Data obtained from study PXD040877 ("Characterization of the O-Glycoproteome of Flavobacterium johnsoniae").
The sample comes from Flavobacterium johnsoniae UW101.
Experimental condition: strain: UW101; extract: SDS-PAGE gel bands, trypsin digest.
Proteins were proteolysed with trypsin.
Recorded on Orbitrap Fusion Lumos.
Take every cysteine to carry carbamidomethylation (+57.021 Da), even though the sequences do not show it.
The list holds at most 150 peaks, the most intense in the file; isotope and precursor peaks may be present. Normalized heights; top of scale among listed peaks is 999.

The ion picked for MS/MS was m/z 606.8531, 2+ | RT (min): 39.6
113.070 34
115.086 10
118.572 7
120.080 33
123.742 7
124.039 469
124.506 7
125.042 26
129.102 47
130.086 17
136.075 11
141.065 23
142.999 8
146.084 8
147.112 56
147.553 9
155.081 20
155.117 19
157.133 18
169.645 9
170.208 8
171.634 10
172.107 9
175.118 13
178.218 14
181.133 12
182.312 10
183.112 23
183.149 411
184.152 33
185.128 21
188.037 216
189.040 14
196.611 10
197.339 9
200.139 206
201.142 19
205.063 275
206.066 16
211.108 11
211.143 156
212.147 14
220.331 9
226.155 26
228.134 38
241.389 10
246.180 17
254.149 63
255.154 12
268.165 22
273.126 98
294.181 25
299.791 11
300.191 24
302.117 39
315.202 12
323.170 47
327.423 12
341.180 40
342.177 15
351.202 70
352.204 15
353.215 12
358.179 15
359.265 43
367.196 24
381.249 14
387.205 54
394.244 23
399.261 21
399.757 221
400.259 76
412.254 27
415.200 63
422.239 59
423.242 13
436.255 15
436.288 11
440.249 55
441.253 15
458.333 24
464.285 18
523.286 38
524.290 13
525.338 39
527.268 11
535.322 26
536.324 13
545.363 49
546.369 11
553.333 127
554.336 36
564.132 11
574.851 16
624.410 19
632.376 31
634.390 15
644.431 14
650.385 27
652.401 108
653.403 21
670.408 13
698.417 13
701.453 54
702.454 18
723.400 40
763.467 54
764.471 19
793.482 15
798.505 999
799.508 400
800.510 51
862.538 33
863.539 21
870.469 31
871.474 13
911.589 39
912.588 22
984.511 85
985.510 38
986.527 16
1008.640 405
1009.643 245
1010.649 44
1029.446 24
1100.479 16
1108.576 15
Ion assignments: y(1) 147.112; y(2) 246.180; y(3) 359.265; y(4) 458.333; y(5) 545.363; y(6) 644.431; y(7) 701.453; y(8) 798.505; y(8)++ 399.757; y(9) 911.589; y(10) 1008.640; b(2) 205.063; b(3) 302.117; b(4) 415.200; y(1)-H2O 129.102; y(1)-NH3 130.086; b(2)-CH4SO 141.065; b(4)-CH4SO 351.202; a(4) 387.205; precursor-CH4SO++ 574.851; internal PG 155.081; internal PL-CO 183.149; internal PL 211.143; internal PGV 254.149; internal LPG 268.165; internal SVL 300.191; internal PGVS 341.180; internal M[Oxidation]PL 358.179; internal VSVL 399.261; internal PGVSV 440.249; internal PLPGV 464.285; internal PGVSVL 553.333; internal PL-CO M+1 184.152; b(2) M+1 206.066; internal PL M+1 212.147; internal PGV M+1 255.154; b(4)-CH4SO M+1 352.204; y(8)++ M+1 400.259; internal PGVSV M+1 441.253; y(5) M+1 546.369; internal PGVSVL M+1 554.336; y(7) M+1 702.454; y(8) M+1 799.508; y(8) M+2 800.510; y(9) M+1 912.588; y(10) M+1 1009.643; y(10) M+2 1010.649
Peptide: GM[Oxidation]PLPGVSVLVK
Posterior probability: 99%
Chemical formula: C55H97N13O15S
Precursor error: -2.6 ppm
Share of listed intensity explained: 63%
Backbone bonds with an ion: 10 of 11
Protein match: SusC-like TonB-dependent receptor (Fjoh_0403, A5FMY7)
Protein positions: 36-47
Organism: Flavobacterium johnsoniae
Neutral mass: 1211.692 Da
Peptide ends: one end was not made by the enzyme
Residues whose order the peaks leave open: G1-M2